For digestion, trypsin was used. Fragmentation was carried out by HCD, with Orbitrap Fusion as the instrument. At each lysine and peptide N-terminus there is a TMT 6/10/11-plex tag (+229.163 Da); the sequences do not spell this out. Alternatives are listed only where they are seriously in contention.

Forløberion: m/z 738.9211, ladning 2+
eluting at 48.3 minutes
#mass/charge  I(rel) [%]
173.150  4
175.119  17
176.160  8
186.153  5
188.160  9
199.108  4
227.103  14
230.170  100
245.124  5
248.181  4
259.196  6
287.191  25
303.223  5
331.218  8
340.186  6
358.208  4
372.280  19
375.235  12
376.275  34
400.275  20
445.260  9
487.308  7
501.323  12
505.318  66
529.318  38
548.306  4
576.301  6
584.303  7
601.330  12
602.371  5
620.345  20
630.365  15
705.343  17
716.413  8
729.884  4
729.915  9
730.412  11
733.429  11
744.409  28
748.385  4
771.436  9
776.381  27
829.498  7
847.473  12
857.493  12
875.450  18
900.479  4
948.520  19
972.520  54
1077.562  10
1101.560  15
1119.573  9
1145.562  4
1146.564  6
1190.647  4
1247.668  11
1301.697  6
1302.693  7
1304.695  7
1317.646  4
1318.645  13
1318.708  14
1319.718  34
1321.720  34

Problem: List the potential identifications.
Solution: GLETNLDEK [99%]

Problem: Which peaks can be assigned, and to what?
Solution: cleaved tag at 230.170, a1 at 259.196, b1 at 287.191, a2 at 372.280, y1 at 376.275, b2 at 400.275, y2-H2O at 487.308, a3 at 501.323, y2 at 505.318, b3 at 529.318, a4 at 602.371, y3 at 620.345, b4 at 630.365, a5 at 716.413, p-H2O(2+) at 729.915, p-NH3(2+) at 730.412, y4 at 733.429, b5 at 744.409, a6 at 829.498, y5 at 847.473, b6 at 857.493, y6 at 948.520, b7 at 972.520, y7 at 1077.562, b8 at 1101.560, y8 at 1190.647

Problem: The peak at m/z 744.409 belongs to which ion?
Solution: m/z 744.409 corresponds to b5, i.e. the first 5 residues (GLETN), charge 1+.

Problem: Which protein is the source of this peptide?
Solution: Liprin-alpha, isoform E (Liprin-alpha, M9PCD4), residues 422 to 430.

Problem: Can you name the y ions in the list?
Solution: y1, y2, y3, y4, y5, y6, y7 and y8.

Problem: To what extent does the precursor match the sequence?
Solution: Against the calculated m/z of 738.9191, the error is +2.7 ppm.